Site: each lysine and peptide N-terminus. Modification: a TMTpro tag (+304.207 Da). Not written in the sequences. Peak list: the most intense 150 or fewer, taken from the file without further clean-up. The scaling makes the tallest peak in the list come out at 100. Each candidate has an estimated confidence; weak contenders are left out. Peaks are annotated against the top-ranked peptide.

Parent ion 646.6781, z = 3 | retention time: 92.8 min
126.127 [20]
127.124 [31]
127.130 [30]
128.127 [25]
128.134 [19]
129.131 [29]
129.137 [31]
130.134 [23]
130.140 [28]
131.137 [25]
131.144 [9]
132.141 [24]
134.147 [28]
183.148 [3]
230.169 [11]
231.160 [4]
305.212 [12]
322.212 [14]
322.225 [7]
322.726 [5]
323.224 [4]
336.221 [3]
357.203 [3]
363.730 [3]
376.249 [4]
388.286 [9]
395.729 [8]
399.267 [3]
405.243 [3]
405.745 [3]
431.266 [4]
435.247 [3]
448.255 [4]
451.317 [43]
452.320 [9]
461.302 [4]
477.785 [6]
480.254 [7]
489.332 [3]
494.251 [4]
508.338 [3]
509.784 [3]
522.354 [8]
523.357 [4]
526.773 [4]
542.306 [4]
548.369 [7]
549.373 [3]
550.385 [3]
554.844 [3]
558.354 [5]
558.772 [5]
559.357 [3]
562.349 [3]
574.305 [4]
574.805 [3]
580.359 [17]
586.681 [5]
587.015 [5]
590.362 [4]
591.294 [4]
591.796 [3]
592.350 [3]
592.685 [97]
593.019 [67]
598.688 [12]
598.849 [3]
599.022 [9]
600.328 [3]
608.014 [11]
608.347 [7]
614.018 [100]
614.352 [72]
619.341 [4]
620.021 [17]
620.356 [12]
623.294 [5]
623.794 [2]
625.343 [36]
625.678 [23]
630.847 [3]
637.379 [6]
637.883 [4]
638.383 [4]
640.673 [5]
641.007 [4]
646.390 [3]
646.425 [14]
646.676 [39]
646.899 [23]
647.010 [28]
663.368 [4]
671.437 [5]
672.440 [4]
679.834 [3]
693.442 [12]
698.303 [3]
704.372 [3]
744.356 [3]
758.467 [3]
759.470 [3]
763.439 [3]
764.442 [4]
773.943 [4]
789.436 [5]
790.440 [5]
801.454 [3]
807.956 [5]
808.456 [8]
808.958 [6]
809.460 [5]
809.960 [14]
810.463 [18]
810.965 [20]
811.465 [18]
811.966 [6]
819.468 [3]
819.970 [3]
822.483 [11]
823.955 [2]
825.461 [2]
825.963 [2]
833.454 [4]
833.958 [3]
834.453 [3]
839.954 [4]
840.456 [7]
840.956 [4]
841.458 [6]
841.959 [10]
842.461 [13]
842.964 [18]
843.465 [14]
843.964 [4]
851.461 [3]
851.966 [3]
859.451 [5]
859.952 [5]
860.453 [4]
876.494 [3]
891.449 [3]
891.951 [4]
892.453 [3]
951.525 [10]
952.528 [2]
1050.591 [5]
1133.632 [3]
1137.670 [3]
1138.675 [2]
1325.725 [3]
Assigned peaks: 451.317 y1 +K, 580.359 y2 +E, 693.442 y3 +L, 822.483 y4 +E, 951.525 y5 +E, 1050.591 y6 +V, 231.160 b1 2+ +R, 494.251 b5 2+, 558.772 b6 2+ +E, 623.294 b7 2+ +E, 679.834 b8 2+ +L, 744.356 b9 2+ +E, 562.349 y2-H2O, 1133.632 y7-CH4SO, 322.212 b3-H3PO4 2+, 395.729 b4-H3PO4 2+, 509.784 b6-H3PO4 2+, 574.305 b7-H3PO4 2+, 630.847 b8-H3PO4 2+, 614.018 parent-H3PO4 3+, 625.343 parent-CH4SO 3+, 640.673 parent-H2O 3+, 646.676 parent 3+, 305.212 tag ion, 126.127 tag reporter, 127.124 tag reporter, 127.130 tag reporter, 128.127 tag reporter, 128.134 tag reporter, 129.131 tag reporter, 129.137 tag reporter, 130.134 tag reporter, 130.140 tag reporter, 131.137 tag reporter, 131.144 tag reporter, 132.141 tag reporter, 134.147 tag reporter, 452.320 y1 M+1, 574.805 b7-H3PO4 2+ M+1, 614.352 parent-H3PO4 3+ M+1, 623.794 b7 2+ M+1, 625.678 parent-CH4SO 3+ M+1, 641.007 parent-H2O 3+ M+1, 647.010 parent 3+ M+1, 952.528 y5 M+1
Proposed peptide: RIS[+79.9663]M[+15.9949]VEELEK
Reliability: 0.98
Competing matches: none close
Chemical formula: C68[13C]14H143N16[15N]4O28PS
Monoisotopic mass: 1937.0190 Da
Precursor error: -3.4 ppm
Bond coverage: 7 of 9
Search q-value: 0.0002
Residues the ladder does not order: I2-M4

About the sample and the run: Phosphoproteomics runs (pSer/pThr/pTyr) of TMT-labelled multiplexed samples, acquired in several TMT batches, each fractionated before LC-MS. Recorded for this sample: fraction: 5. Protease used: trypsin. Fragmentation was carried out by HCD.